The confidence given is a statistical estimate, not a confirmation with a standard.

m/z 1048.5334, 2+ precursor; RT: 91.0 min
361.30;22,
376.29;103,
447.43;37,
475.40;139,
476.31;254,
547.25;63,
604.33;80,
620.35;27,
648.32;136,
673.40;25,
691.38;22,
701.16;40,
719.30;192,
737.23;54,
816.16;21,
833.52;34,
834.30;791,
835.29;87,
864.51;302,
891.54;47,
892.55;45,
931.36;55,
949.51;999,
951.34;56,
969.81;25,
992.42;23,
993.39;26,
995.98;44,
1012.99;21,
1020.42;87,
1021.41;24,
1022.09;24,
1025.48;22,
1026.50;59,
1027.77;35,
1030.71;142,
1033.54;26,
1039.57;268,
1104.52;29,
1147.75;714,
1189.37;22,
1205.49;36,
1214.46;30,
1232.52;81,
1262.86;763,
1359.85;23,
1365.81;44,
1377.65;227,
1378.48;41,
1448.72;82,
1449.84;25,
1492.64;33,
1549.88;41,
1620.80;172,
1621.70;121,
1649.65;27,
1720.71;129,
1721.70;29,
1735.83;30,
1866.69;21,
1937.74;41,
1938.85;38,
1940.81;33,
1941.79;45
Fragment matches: y1 +K[+229.1629] (376.29); y2 +V (475.40); y3 +E (604.33); y5 +PY (864.51); y8 +VPS (1147.75); y9 +D (1262.86); y10 +N[+0.9840] (1377.65); y11 +A (1448.72); y12 +T (1549.88); y13 +A (1620.80); y14 +D (1735.83); b1 +[+229.1629]-M (361.30); b2 +D (476.31); b3 +A (547.25); b4 +T (648.32); b5 +A (719.30); b6 +N[+0.9840] (834.30); b7 +D (949.51); b10 +VPS (1232.52); b12 +PY (1492.64); b14 +EV (1720.71); b7-H2O (931.36); b10-H2O (1214.46); a4 (620.35); a5 (691.38); a8 (1020.42); parent-H2O 2+ (1039.57); b6 isotope (835.29); y10 isotope (1378.48); y11 isotope (1449.84); b14 isotope (1721.70)
First choice: [+229.1629]-MDATAN[+0.9840]DVPSPYEVK[+229.1629] (prob. 0.98)
Elemental formula: C86[13C]8H148N18[15N]2O31S
Calculated mass: 2095.0549 Da
Matched intensity: 82%
Residues the ladder does not order: V8-S10, P11-Y12

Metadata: The sample was sourced from Mus musculus. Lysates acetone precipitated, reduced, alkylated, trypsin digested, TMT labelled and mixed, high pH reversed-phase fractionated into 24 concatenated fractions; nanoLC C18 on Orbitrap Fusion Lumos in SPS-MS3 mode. Cleavage enzyme: trypsin. Fragmentation mode: CID. Fragment tolerance: 0.5 m/z.